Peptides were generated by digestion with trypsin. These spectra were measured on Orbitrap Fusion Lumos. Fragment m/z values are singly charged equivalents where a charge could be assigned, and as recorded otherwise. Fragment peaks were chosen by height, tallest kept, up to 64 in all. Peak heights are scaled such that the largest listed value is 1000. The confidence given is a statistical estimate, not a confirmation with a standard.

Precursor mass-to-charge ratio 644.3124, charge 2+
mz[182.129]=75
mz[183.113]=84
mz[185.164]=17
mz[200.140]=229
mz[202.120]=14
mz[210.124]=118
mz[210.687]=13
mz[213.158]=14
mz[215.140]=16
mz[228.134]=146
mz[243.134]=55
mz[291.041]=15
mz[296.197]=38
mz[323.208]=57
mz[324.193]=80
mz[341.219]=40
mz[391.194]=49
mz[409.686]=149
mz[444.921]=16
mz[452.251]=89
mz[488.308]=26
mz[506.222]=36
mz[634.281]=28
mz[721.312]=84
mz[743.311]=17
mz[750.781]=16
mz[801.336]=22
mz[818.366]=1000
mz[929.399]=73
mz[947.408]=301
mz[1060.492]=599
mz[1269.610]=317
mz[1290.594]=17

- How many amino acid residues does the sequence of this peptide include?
  Residue count: 11.

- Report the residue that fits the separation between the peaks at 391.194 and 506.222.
  Subtraction gives 115.028, which matches the residue mass of aspartate (D) (115.027).

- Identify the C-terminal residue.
  R (arginine).

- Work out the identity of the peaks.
  391.194 = y3, 506.222 = y4, 634.281 = y5, 721.312 = y6, 818.366 = y7, 409.686 = y7++, 947.408 = y8, 1060.492 = y9, 228.134 = b2, 341.219 = b3, 801.336 = y7-NH3, 929.399 = y8-H2O, 210.124 = b2-H2O, 323.208 = b3-H2O, 324.193 = b3-NH3, 452.251 = b4-H2O, 200.140 = a2, 185.164 = int(VI-CO), 213.158 = int(VI), 215.140 = int(IE-CO), 243.134 = int(IE)

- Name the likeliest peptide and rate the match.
  QVIEPSQDSER
Confidence: 99%